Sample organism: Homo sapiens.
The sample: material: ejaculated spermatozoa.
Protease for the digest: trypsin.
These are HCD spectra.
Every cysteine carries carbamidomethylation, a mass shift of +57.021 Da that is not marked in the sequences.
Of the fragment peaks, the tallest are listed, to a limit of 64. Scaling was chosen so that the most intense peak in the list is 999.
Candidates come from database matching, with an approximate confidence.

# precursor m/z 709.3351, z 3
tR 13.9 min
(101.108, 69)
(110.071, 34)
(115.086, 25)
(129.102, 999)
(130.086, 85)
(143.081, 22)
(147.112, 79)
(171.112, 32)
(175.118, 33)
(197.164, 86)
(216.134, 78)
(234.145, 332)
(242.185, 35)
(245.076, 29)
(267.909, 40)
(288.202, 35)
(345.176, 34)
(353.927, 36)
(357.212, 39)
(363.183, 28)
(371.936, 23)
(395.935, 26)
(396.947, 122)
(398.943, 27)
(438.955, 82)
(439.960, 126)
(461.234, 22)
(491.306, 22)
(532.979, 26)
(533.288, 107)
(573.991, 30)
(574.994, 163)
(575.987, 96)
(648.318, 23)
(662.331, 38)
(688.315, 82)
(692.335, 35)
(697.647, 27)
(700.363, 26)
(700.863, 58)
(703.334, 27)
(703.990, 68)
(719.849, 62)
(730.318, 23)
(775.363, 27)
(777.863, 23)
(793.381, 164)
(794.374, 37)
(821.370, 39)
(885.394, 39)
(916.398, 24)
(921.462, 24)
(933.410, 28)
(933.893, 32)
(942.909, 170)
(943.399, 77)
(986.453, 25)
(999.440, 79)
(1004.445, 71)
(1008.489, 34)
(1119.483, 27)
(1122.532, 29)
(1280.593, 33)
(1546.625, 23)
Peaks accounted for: y1 (147.112); y2 (234.145); y3 (363.183); y5 (533.288); y6 (662.331); y7 (793.381); y8 (921.462); y8(2+) (461.234); y9 (1008.489); y10 (1122.532); y12 (1280.593); y14(2+) (719.849); y17(2+) (885.394); y18(2+) (942.909); y19(2+) (999.440); b2 (242.185); b3 (357.212); b6 (688.315); b9 (933.410); b10 (1004.445); y1-H2O (129.102); y1-NH3 (130.086); y2-H2O (216.134); y3-H2O (345.176); y7-H2O (775.363); y18-H2O(2+) (933.893); b9-NH3 (916.398); b10-H2O (986.453); a1 (101.108); precursor-H2O(3+) (703.334); internal GL (171.112); internal DE (245.076)
Plausible peptides:
- KIDESDGTSANSKMEGLESK (almost certain, 99%)
Chemical formula: C85H144N24O37S
Monoisotopic mass: 2124.9845 Da
Protein: Cylicin-1 (CYLC1, P35663)
Precursor neutral mass: 2124.983 Da